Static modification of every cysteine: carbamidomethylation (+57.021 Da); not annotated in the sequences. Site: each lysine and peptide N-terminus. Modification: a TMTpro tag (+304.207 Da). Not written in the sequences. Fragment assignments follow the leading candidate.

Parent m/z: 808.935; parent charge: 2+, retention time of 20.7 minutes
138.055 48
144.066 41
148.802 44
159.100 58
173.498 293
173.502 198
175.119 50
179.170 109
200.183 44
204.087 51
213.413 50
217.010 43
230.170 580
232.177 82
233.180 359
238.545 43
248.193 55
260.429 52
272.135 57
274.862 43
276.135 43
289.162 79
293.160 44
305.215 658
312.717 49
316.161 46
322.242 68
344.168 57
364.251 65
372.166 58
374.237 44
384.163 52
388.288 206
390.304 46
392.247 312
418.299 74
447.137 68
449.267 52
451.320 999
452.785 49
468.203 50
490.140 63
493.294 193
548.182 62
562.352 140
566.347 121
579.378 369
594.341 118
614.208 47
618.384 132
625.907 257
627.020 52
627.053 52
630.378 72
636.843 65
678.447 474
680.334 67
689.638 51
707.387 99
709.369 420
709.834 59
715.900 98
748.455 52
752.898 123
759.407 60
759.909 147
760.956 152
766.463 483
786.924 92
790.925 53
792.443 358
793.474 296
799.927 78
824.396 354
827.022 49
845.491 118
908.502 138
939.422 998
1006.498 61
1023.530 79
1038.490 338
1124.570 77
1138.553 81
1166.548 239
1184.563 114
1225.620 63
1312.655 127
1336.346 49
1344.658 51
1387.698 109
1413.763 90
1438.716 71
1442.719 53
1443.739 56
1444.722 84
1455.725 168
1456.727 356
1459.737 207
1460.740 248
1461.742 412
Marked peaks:
451.32 y1 +K
579.38 y2 +Q
678.45 y3 +V
793.47 y4 +D
908.50 y5 +D
1023.53 y6 +D
1124.57 y7 +T
1225.62 y8 +T
392.25 b1 +S
493.29 b2 +T
594.34 b3 +T
709.37 b4 +D
824.40 b5 +D
939.42 b6 +D
1038.49 b7 +V
1166.55 b8 +Q
562.35 y2-NH3
1006.50 y6-NH3
364.25 a1
566.35 a3
1138.55 a8
799.93 p-H2O++
447.14 internal TDDD
305.22 whole tag
Proposed peptide: STTDDDVQK
Confidence: very high
Alternatives: n/a
Theoretical neutral mass: 1615.8550 Da; Intensity explained: 45%; Cleavages seen: 8 of 8; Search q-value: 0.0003; Residues the ladder does not order: none

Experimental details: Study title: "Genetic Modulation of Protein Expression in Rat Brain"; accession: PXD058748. The sample is from Rattus norvegicus. Conditions of this sample: material: whole brain. enzyme=trypsin. Spectra were acquired by HCD fragmentation; the instrument was Orbitrap Fusion.